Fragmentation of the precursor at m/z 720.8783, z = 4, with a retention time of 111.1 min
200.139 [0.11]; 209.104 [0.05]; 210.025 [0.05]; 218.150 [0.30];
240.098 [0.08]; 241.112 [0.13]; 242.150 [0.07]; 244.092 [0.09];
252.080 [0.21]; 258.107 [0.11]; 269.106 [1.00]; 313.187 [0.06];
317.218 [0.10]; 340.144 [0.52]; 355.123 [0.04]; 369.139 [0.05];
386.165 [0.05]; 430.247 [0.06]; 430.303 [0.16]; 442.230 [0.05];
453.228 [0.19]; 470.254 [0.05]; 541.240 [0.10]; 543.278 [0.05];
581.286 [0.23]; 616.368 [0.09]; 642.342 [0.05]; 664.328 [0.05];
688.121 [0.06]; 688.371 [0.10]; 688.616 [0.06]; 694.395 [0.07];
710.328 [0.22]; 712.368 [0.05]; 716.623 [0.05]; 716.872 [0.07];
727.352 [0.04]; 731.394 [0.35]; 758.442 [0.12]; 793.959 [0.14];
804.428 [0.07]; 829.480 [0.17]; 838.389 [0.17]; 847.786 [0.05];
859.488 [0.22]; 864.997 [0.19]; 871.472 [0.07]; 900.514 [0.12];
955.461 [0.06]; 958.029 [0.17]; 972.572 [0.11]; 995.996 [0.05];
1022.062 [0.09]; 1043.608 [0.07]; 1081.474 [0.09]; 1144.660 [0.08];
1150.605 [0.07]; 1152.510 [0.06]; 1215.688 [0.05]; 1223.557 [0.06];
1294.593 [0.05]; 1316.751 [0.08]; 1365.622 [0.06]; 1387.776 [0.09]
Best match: MHALQEQQDAAAAKATATALKDADIVAK
How sure: 99%
Modified residues: none
Molecular formula: C122H206N36O42S
Calculated monoisotopic mass: 2879.4811 Da
Precursor error: +1.0 ppm
Share of listed intensity explained: 89%
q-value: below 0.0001
Taxon: Leishmania tarentolae
Observed mass: 2879.484 Da
Interpreted peaks:
269.106 b2
340.144 b3
731.394 y7
218.150 y2
581.286 b5
859.488 y8
710.328 b6
453.228 b4
864.997 y18++
958.029 y20++
838.389 b7
829.480 y17++
430.303 y4
793.959 y16++
241.112 a2
900.514 y19++
758.442 y15++
972.572 y9
258.107 int QE
200.139 y2-H2O
317.218 y3
688.371 y27++++ 13C
541.240 b9++
616.368 y6
1387.776 y14
1081.474 b9
1022.062 y21++
244.092 int QD
240.098 int QE-H2O
1144.660 y11
1316.751 y13
694.395 y14++
1150.605 y23++
871.472 y26+++
1043.608 y10
242.150 int LQ
716.872 precursor-NH3++++ 13C
688.616 y27++++ 13C2
688.121 y27++++
1223.557 b11
1152.510 b10
313.187 int ALQ
1365.622 b13
430.247 y8++
442.230 int ALQE
1215.688 y12
386.165 int QEQ
209.104 int HA
847.786 y25+++
1294.593 b12
716.623 precursor-NH3++++

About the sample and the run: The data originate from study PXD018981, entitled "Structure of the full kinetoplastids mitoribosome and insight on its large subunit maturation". Species listed for the study: Leishmania tarentolae and Trypanosoma cruzi cruzi. The peptides result from digestion with trypsin. Precursors were fragmented using HCD; instrument: Q Exactive.